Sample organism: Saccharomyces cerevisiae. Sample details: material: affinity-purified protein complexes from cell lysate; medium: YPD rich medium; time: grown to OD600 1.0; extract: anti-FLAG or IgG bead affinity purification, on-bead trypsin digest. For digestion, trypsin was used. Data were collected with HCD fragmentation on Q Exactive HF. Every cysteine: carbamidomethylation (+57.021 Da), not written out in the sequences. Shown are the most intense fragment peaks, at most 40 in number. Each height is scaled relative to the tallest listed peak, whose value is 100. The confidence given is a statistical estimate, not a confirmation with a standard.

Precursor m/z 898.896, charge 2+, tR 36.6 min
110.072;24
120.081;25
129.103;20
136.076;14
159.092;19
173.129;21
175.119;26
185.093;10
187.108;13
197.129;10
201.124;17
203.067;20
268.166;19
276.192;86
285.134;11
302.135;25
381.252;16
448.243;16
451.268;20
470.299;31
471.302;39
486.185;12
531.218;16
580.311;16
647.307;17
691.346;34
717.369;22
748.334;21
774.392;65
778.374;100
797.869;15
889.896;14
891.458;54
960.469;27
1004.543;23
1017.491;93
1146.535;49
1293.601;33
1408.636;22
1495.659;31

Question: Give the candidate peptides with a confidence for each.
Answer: SDVSDFEGWGHEYIR, firm

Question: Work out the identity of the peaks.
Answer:
  110.072 imm. H
  120.081 imm. F
  136.076 imm. Y
  159.092 imm. W
  175.119 y1
  187.108 internal-VS
  203.067 b2
  302.135 b3
  451.268 y3
  486.185 b5-H2O
  580.311 y4
  647.307 y10++
  717.369 y5
  748.334 y12++
  774.392 y6
  797.869 y13++
  889.896 prec-H2O++
  960.469 y7
  1017.491 y8
  1146.535 y9
  1293.601 y10
  1408.636 y11
  1495.659 y12

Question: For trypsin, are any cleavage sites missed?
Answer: None were missed.

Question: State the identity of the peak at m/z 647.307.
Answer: Ion y10++ is the peak at m/z 647.307: the last 10 residues (FEGWGHEYIR), charge 2+.